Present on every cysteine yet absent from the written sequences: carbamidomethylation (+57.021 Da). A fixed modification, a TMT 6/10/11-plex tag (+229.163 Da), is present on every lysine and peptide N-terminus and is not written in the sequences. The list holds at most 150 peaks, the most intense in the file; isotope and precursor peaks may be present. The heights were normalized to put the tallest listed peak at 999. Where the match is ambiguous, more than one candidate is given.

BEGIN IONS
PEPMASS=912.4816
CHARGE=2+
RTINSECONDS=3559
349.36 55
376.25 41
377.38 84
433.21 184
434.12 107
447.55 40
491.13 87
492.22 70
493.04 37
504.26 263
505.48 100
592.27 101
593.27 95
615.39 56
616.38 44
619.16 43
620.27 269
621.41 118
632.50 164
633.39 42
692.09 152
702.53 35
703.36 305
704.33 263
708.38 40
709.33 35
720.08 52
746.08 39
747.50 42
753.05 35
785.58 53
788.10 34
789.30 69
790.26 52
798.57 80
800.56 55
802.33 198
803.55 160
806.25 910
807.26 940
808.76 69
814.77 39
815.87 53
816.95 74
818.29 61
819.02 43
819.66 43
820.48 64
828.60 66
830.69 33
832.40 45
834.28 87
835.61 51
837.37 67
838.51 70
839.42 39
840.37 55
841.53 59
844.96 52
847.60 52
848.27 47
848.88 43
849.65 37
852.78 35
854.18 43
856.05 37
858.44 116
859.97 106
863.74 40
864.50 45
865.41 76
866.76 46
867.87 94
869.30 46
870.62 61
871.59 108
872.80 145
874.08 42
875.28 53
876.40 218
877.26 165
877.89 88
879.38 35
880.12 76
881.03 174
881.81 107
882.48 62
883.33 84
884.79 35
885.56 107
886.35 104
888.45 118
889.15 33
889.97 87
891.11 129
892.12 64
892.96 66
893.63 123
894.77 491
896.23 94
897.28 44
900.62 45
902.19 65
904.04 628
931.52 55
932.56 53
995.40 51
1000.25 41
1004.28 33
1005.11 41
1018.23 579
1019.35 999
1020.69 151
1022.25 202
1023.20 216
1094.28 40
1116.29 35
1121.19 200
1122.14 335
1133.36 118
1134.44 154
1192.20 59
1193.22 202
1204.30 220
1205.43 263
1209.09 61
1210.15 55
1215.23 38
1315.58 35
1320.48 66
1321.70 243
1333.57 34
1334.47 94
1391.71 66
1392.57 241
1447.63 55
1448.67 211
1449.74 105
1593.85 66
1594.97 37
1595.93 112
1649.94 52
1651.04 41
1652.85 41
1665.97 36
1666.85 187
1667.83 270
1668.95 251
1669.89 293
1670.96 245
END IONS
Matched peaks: 376.25 is y1, 433.21 is y2, 491.13 is b2, 504.26 is y3, 592.27 is a3, 620.27 is b3, 621.41 is b3 M+1, 632.50 is y4, 633.39 is y4 M+1, 703.36 is y5, 789.30 is b5-NH3, 802.33 is y6, 806.25 is b5, 875.28 is b6-H2O, 876.40 is b6-NH3, 931.52 is y7, 1004.28 is b7-H2O, 1018.23 is y8, 1022.25 is b7, 1133.36 is y9, 1204.30 is y10, 1315.58 is y11-H2O, 1320.48 is b10, 1333.57 is y11, 1447.63 is y12, 1448.67 is b12, 1449.74 is b12 M+1
Putative peptide: FNEADSEVAQAGK
Est. probability: 99%
Modified residues: only the fixed ones; Elemental formula: C73[13C]8H128N18[15N]2O27; Calculated monoisotopic mass: 1822.9467 Da; Backbone bonds with an ion: 12 of 12; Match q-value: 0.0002; Protein: Isoform Beta of E3 ubiquitin-protein ligase TRIM33 (TRIM33, Q9UPN9-2); Residues: 1038-1050; Organism: Homo sapiens; Order not fixed by the main ion series: none

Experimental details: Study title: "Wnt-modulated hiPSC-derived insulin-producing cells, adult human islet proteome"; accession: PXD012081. Biological source: Homo sapiens. Digestion enzyme: trypsin. The peptide ions were fragmented by CID; the mass spectrometer was Orbitrap Fusion. The fragment scans are low resolution (about ±0.5 m/z).